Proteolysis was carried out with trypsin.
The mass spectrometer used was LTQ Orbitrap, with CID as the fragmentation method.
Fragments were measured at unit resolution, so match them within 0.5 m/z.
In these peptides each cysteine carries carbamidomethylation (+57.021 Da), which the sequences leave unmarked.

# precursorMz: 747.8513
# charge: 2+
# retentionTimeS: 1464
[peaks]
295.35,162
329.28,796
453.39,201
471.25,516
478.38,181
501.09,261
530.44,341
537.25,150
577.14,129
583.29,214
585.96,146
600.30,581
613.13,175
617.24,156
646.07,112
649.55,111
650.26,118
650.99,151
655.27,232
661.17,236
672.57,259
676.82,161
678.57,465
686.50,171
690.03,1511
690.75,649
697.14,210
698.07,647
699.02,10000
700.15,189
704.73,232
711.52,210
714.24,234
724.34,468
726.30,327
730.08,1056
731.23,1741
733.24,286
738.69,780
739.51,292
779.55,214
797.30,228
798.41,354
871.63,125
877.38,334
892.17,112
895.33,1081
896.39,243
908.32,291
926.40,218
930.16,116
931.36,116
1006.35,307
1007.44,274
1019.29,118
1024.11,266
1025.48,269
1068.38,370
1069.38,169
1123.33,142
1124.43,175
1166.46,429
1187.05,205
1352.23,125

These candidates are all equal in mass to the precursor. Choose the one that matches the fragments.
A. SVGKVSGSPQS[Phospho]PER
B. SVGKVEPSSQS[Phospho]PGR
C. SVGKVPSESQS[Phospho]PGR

B fits best.

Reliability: highly likely
Runners-up: SVGKVEPSS[Phospho]QSPGR (less likely)
Fragment assignments for the leading candidate: 329.28 y3 +PGR, 798.41 y7, 895.33 y8 +P, 471.25 b5, 600.30 b6 +E, 1166.46 b11, 797.30 y8-98, 877.38 y8-18, 926.40 y9-98, 1006.35 y9-18, 1025.48 y10-98, 453.39 b5-18, 583.29 b6-17, 1068.38 b11-98, 699.02 precursor-98(2+), 896.39 y8 13C, 1069.38 b11-98 13C